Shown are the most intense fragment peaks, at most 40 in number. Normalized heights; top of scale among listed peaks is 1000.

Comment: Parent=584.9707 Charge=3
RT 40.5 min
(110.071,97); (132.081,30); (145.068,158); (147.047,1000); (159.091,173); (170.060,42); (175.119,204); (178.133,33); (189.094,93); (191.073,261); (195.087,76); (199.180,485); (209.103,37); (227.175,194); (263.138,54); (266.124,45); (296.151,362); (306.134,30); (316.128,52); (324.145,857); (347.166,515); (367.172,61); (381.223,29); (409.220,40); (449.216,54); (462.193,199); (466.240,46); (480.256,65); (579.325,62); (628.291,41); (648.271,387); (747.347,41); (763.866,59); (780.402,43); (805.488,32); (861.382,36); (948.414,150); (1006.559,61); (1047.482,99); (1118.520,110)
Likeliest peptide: LLLTGHAVSNVWDGDR
ID confidence: 0.99
Mods: none | Chemical formula: C77H121N23O24 | Measured neutral mass: 1751.890 Da | Order not shown by the fragments: L3-G5, G14-D15
Marked peaks:
imm H	110.071
imm W	159.091
y1	175.119
int(GH)	195.087
a2	199.180
int(HA)	209.103
b2	227.175
int(GHA)	266.124
y5-17(2+)	316.128
y3	347.166
int(TGHA)	367.172
int(LTGH)	409.220
y4	462.193
y11(2+)	628.291
y5	648.271
y6	747.347
y14(2+)	763.866
b8	805.488
y7	861.382
y8	948.414
b10	1006.559
y9	1047.482
y10	1118.520

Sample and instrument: The sample was sourced from Homo sapiens. The data were collected using HCD fragmentation.